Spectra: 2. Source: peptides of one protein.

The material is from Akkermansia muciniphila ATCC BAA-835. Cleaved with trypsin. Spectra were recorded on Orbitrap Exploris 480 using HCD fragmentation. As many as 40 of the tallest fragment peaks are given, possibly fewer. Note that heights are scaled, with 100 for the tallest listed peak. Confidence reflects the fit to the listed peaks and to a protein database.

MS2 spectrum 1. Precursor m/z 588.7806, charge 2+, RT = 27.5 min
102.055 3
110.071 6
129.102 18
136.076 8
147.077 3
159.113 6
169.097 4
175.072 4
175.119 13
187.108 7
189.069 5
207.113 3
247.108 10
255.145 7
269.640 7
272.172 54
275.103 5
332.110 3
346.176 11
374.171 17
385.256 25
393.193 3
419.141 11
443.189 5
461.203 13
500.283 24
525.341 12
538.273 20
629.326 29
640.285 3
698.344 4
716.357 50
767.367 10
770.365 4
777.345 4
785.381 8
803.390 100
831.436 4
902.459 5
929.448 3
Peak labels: 102.055 = immonium E, 136.076 = immonium Y, 147.077 = int SS-28, 159.113 = int VS-28, 169.097 = int VS-18, 175.072 = int SS, 175.119 = y(1), 187.108 = int VS, 247.108 = a(2), 255.145 = y(2)-17, 272.172 = y(2), 275.103 = b(2), 332.110 = int SED, 346.176 = a(3), 374.171 = b(3), 385.256 = y(3), 393.193 = y(7)-18(2+), 419.141 = int SSED, 443.189 = b(4)-18, 461.203 = b(4), 500.283 = y(4), 629.326 = y(5), 698.344 = y(6)-18, 716.357 = y(6), 785.381 = y(7)-18, 803.390 = y(7), 902.459 = y(8)
Candidate sequences:
- [Gln->pyro-Glu]-QYVSSEDIPR (0.99)

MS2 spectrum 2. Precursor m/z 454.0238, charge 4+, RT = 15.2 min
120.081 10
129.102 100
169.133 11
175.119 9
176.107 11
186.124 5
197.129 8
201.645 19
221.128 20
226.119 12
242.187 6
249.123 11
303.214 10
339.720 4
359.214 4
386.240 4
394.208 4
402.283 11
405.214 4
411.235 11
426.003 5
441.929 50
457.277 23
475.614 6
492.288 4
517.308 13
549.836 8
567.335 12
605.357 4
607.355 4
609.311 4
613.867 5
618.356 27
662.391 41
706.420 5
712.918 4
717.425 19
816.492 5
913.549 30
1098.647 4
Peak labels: 120.081 = immonium F, 169.133 = int PV-28, 175.119 = y(1), 186.124 = b(3)-18(2+), 197.129 = int PV, 201.645 = y(3)(2+), 221.128 = int FT-28, 226.119 = int PQ, 242.187 = b(2), 249.123 = int FT, 303.214 = y(2), 359.214 = y(6)(2+), 402.283 = y(3), 411.235 = int PQGK, 441.929 = y(12)(3+), 457.277 = y(8)(2+), 475.614 = y(13)(3+), 517.308 = y(4), 549.836 = y(10)(2+), 567.335 = y(15)(3+), 605.357 = y(11)-17(2+), 607.355 = int PQGKPV, 613.867 = y(11)(2+), 618.356 = y(5), 662.391 = y(12)(2+), 712.918 = y(13)(2+), 717.425 = y(6), 816.492 = y(7), 913.549 = y(8)
Candidate sequences:
- IKFTPQGKPVVTDVKR (0.99)

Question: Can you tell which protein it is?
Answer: Small ribosomal subunit protein uS8 (rpsH, B2UQM4).

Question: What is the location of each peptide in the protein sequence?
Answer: IKFTPQGKPVVTDVKR (65-80), QYVSSEDIPR (88-97).

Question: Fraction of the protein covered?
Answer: In residues: 26 of 133, or 20%.